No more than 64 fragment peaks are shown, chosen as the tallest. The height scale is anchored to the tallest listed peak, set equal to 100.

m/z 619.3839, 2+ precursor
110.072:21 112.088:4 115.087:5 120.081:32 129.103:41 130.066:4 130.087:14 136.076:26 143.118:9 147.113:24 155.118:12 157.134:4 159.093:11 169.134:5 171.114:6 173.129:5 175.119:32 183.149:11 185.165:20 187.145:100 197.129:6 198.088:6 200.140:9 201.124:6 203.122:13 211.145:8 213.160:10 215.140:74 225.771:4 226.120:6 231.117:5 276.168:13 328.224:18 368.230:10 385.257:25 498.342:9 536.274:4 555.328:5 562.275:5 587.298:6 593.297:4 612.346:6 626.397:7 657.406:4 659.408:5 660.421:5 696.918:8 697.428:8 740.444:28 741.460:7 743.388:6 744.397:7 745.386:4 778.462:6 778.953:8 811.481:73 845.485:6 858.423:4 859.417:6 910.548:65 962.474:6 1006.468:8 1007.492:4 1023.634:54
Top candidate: TIIVANQLPIR (99%)
Modifications: none | Precursor mass error: -1.7 ppm | Matched intensity: 56% | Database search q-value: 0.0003 | Neutral mass: 1236.753 Da | Residues the ladder does not order: T1-I2, A5-N6, P9-I10
Interpreted peaks: 112.088 R-NH3 immonium, 143.118 internal-VA-CO, 171.114 internal-VA, 175.119 y1+, 183.149 internal-LP-CO, 185.165 internal-IV-CO, 187.145 a2+, 197.129 b2-H2O+, 211.145 internal-LP, 213.160 internal-IV, 215.140 b2+, 328.224 b3+, 368.230 y3-NH3+, 385.257 y3+, 498.342 y4+, 626.397 y5+, 811.481 y7+, 910.548 y8+, 1023.634 y9+

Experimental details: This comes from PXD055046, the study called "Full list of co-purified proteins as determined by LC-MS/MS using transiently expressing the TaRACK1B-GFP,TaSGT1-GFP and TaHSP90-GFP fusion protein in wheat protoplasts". Sample: Triticum aestivum. Experimental condition: material: protoplasts; genotype: transient expression of TaSGT1-GFP; treatment: bait TaSGT1-GFP; time: 16 h after transfection; extract: immunoprecipitation eluate. Proteins were cut into peptides with trypsin. Fragmentation mode: HCD.